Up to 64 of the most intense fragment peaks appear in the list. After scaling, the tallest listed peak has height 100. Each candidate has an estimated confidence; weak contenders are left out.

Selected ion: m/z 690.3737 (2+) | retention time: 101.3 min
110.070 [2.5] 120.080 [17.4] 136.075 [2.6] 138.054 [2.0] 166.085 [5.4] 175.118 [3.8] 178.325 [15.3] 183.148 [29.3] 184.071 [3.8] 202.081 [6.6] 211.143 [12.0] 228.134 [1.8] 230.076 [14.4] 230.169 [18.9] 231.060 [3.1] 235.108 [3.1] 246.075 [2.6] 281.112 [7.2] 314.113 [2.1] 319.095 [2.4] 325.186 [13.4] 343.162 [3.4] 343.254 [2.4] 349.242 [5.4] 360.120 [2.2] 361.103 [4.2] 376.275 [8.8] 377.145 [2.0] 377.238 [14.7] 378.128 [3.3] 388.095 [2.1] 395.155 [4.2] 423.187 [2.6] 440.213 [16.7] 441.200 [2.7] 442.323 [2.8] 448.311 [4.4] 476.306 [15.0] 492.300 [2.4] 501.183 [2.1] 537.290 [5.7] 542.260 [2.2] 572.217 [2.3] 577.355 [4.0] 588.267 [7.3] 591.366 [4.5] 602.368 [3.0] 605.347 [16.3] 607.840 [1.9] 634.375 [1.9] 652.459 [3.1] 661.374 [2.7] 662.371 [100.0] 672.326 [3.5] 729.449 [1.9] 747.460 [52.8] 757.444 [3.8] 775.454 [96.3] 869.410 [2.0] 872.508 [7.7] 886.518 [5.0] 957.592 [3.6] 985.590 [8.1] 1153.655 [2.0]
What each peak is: 120.080 -> imm F | 166.085 -> y1 | 183.148 -> internal LP-CO | 202.081 -> internal ND-CO | 211.143 -> internal LP | 228.134 -> internal IN | 230.076 -> internal ND | 230.169 -> intact tag | 281.112 -> y2 | 325.186 -> internal PIN | 343.162 -> internal IND | 349.242 -> a1 | 377.145 -> y3-H2O | 377.238 -> b1 | 378.128 -> y3-NH3 | 395.155 -> y3 | 440.213 -> internal PIND | 448.311 -> a2 | 476.306 -> b2 | 577.355 -> a3 | 588.267 -> y5-NH3 | 605.347 -> b3 | 634.375 -> a4 | 662.371 -> b4 | 747.460 -> a5 | 757.444 -> b5-H2O | 775.454 -> b5 | 872.508 -> b6 | 957.592 -> a7 | 985.590 -> b7
Best candidate: (tmt)-FVEGLPINDF
Estimated probability: 0.99
Modified residues: a TMT 6/10/11-plex tag on the N-terminus; Elemental formula: C63[13C]4H99N12[15N]O18; Theoretical neutral mass: 1378.7336 Da; Intensity explained: 81%; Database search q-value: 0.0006; Protein match: Malate dehydrogenase, cytoplasmic (MDH1, P40925); Organism: Homo sapiens; Observed mass: 1378.733 Da; Specificity: one end was not made by the enzyme

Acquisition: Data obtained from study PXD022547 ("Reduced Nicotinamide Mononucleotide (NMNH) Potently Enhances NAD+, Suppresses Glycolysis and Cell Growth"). Taxon: Homo sapiens. The study tests whether reduced nicotinamide mononucleotide (NMNH) raises NAD+ and NADH more strongly than NMN and how it affects glycolysis, the TCA cycle and cell growth. Proteomics of human cultured cells treated with NMNH or control used TMT sixplex labelling, so each run holds a mix of conditions, apparently split into HPLC fractions. Cleavage enzyme: trypsin. Instrument: Orbitrap Fusion Lumos; fragmentation: HCD.